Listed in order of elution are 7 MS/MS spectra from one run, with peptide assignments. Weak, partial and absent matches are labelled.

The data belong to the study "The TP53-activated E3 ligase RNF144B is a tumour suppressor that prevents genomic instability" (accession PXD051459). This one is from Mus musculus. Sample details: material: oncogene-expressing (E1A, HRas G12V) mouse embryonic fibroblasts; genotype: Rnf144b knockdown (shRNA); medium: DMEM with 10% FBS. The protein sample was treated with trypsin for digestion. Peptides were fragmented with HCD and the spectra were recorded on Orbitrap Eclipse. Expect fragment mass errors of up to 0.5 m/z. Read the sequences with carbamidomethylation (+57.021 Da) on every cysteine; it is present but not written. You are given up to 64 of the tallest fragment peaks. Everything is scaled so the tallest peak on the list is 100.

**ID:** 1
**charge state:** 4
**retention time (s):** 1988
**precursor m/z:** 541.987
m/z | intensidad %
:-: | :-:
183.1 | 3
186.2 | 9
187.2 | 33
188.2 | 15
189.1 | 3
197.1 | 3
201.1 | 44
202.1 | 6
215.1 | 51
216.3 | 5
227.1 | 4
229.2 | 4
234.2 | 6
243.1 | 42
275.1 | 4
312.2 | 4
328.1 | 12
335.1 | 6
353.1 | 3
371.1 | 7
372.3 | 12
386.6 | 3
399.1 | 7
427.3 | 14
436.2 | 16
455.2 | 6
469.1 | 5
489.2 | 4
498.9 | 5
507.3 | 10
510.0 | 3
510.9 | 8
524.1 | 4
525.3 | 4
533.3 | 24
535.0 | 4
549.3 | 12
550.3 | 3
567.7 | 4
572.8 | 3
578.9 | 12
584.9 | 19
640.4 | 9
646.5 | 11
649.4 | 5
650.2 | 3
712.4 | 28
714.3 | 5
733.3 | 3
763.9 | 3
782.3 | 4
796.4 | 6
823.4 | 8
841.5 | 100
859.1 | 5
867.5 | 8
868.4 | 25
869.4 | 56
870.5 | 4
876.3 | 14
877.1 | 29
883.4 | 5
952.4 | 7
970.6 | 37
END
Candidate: DIGKPEVEYDCDNMQHSK
P(correct): 99%
Cleavages seen: 6 of 17
Observed mass: 2163.919 Da
Explained peaks:
m/z 186.2: y3^2
m/z 201.1: a2
m/z 229.2: b2
m/z 234.2: y2
m/z 353.1: y3-H2O
m/z 371.1: y3
m/z 507.3: b9-H2O^2
m/z 567.7: y9^2
m/z 584.9: y14^3
m/z 640.4: b6 or y10-H2O^2
m/z 646.5: y16^3
m/z 868.4: b8
m/z 876.3: y14^2

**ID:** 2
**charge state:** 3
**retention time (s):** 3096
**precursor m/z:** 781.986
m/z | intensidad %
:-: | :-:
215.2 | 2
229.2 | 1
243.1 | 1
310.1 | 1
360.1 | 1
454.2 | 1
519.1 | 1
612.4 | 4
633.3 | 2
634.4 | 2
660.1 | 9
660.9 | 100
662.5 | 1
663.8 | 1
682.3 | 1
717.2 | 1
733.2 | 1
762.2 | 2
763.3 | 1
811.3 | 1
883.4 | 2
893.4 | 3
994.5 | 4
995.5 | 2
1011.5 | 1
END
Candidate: YQGDGIVEDDEETMENNEEK
P(correct): 90%
Cleavages seen: 4 of 19
Observed mass: 2342.936 Da
Explained peaks:
m/z 633.3: y5
m/z 762.2: y6
m/z 763.3: y6+i
m/z 893.4: y7
m/z 994.5: y8
m/z 995.5: y8+i

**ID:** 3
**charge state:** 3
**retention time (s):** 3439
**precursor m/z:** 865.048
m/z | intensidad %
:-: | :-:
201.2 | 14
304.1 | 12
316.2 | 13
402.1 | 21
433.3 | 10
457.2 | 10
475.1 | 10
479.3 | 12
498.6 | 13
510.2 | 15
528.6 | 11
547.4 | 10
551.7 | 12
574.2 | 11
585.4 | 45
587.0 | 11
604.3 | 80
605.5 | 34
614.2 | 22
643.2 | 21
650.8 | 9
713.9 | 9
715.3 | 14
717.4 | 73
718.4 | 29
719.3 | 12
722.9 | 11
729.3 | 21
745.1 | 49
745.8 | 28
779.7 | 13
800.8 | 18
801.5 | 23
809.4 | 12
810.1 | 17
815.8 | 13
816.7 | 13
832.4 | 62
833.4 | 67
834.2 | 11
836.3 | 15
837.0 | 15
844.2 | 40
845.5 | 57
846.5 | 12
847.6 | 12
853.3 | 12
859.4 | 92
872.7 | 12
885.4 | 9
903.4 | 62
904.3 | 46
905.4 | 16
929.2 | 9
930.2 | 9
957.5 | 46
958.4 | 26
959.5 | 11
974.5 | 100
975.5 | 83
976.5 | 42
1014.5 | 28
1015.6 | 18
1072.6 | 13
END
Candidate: unknown
Observed mass: 2592.122 Da

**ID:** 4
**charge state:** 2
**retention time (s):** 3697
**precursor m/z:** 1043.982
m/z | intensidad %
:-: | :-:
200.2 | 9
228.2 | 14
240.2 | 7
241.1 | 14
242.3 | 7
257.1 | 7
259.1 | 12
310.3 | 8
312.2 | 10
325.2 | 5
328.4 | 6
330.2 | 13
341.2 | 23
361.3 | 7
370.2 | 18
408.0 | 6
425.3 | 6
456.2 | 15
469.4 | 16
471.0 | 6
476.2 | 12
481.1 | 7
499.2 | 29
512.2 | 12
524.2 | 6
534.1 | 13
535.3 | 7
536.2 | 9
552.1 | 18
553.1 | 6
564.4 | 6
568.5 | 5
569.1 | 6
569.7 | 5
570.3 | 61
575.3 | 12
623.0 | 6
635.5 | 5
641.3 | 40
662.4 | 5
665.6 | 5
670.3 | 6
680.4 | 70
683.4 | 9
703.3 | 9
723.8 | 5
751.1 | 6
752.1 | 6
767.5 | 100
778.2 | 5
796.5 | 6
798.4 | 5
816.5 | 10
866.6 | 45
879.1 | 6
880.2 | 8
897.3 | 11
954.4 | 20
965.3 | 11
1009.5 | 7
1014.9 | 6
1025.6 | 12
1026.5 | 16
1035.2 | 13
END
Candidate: [-17.0265]-QEEEAAQQGPAVVSPASDYK
P(correct): 99%
Cleavages seen: 14 of 19
Observed mass: 2085.949 Da
Explained peaks:
m/z 241.1: b2
m/z 310.3: y2
m/z 370.2: b3
m/z 425.3: y3
m/z 481.1: b4-H2O
m/z 499.2: b4
m/z 512.2: y4
m/z 552.1: b5-H2O
m/z 570.3: b5
m/z 641.3: b6
m/z 662.4: y6-H2O
m/z 680.4: y6
m/z 767.5: y7
m/z 866.6: y8
m/z 880.2: b8-NH3
m/z 897.3: b8
m/z 954.4: b9
m/z 965.3: y9
m/z 1035.2: p-H2O^2

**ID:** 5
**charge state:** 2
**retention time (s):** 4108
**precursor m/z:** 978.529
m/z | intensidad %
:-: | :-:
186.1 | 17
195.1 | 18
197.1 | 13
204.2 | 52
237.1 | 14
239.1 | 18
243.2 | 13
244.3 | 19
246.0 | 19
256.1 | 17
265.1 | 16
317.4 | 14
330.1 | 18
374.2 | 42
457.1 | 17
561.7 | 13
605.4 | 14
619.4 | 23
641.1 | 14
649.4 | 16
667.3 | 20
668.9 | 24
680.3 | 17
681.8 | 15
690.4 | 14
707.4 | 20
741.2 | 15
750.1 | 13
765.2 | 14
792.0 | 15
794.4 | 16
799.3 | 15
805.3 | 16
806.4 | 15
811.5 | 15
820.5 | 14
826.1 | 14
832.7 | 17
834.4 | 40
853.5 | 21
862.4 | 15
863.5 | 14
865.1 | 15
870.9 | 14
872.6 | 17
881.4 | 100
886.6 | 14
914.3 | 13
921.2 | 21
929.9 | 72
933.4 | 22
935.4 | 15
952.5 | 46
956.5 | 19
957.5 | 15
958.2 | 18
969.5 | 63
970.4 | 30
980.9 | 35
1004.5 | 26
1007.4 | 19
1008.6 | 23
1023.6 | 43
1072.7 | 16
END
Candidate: VRPLNCIVAVSQNMGIGK
P(correct): 99%
Cleavages seen: 8 of 17
Observed mass: 1955.043 Da
Explained peaks:
m/z 186.1: y2-H2O
m/z 204.2: y2
m/z 239.1: b2-NH3
m/z 256.1: b2
m/z 374.2: y4
m/z 619.4: y6
m/z 834.4: y8
m/z 853.5: b7
m/z 933.4: y9
m/z 952.5: b8
m/z 969.5: p-H2O^2
m/z 1004.5: y10
m/z 1023.6: b9

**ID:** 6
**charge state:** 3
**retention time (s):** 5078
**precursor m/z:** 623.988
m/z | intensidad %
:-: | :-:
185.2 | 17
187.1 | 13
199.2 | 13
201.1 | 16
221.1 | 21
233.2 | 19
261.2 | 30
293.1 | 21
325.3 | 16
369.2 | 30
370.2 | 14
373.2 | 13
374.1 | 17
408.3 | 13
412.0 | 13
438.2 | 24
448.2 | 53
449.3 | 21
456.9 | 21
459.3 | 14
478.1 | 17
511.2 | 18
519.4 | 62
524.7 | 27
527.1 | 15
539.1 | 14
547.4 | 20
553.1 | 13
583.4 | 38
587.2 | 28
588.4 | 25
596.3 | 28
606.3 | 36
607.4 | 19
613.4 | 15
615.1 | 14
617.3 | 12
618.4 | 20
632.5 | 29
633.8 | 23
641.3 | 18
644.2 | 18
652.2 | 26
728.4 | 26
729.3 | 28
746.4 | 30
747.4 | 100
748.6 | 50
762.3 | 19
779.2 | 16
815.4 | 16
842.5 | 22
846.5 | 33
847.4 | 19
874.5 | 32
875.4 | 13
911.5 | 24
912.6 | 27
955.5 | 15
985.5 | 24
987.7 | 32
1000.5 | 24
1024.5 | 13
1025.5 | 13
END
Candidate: GLQCGAPLNLVDLAGSER
P(correct): 90%
Cleavages seen: 7 of 17
Observed mass: 1868.942 Da
Explained peaks:
m/z 373.2: y3-H2O
m/z 448.2: y4
m/z 449.3: y4+i
m/z 459.3: b4
m/z 519.4: y5
m/z 632.5: y6
m/z 729.3: y7-H2O
m/z 747.4: y7
m/z 846.5: y8
m/z 847.4: y8+i
m/z 911.5: b9
m/z 1024.5: b10

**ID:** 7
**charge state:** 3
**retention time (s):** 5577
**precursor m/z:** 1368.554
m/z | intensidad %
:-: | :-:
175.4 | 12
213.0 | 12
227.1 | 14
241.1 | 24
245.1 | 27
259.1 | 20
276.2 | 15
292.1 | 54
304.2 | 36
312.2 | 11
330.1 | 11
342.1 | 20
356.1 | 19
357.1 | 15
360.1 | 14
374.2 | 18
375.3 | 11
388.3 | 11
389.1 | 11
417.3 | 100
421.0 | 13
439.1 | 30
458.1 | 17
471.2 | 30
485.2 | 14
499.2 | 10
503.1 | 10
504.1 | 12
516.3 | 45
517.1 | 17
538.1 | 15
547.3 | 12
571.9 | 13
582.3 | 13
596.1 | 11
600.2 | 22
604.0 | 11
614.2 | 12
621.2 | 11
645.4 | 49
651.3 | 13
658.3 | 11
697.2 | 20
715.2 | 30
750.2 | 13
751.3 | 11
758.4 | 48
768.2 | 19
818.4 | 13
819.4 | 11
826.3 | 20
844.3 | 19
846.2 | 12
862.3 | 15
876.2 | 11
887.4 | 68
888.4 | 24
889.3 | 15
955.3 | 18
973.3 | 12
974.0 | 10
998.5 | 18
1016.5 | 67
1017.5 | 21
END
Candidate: YQFVTEPEDEEDEEDEEEEEDDEDLEELEVLER
P(correct): 90%
Cleavages seen: 10 of 32
Observed mass: 4102.640 Da
Explained peaks:
m/z 292.1: b2
m/z 304.2: y2
m/z 417.3: y3
m/z 439.1: b3
m/z 516.3: y4
m/z 645.4: y5
m/z 758.4: y6
m/z 768.2: b6
m/z 887.4: y7
m/z 888.4: y7+i
m/z 998.5: y8-H2O
m/z 1016.5: y8
m/z 1017.5: y8+i